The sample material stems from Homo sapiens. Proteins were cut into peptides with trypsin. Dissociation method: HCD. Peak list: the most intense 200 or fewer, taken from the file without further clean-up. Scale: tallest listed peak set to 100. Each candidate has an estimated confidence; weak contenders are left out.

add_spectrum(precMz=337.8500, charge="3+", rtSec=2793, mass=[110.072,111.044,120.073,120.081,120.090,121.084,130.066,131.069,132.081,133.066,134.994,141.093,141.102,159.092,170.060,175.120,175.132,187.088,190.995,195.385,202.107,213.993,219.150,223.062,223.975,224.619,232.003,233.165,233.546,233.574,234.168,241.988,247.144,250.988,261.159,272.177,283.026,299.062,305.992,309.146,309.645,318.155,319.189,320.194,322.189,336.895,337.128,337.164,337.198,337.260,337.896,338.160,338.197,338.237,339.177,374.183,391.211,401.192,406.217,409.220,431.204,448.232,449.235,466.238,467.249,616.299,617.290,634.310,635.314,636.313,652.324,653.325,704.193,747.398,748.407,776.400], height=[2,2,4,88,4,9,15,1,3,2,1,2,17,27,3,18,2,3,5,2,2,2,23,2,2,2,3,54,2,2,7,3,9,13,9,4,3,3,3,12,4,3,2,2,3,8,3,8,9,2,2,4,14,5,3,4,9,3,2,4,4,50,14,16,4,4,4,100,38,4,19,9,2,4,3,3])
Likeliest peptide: VFLWGSFR [strong]
PTMs: none
Molecular formula: C51H70N12O10
Precursor mass error: -5.5 ppm
Protein: Regulator of chromosome condensation (RCC1, P18754)
Precursor neutral mass: 1010.528 Da
Order not fixed by the main ion series: V1-F2
Assignments: 120.081 is imm. F | 121.084 is imm. F isotope | 159.092 is imm. W | 175.120 is y1 | 219.150 is a2 | 224.619 is y4-H2O++ | 233.165 is int. FL-CO | 234.168 is int. FL-CO isotope | 247.144 is b2 | 261.159 is int. FL | 318.155 is y5-NH3++ | 322.189 is y2 | 391.211 is y3-H2O | 409.220 is y3 | 448.232 is y4-H2O | 449.235 is y4-H2O isotope | 466.238 is y4 | 634.310 is y5-H2O | 635.314 is y5-H2O isotope | 636.313 is y5-H2O 2nd isotope | 652.324 is y5 | 653.325 is y5 isotope | 747.398 is y6-H2O | 748.407 is y6-H2O isotope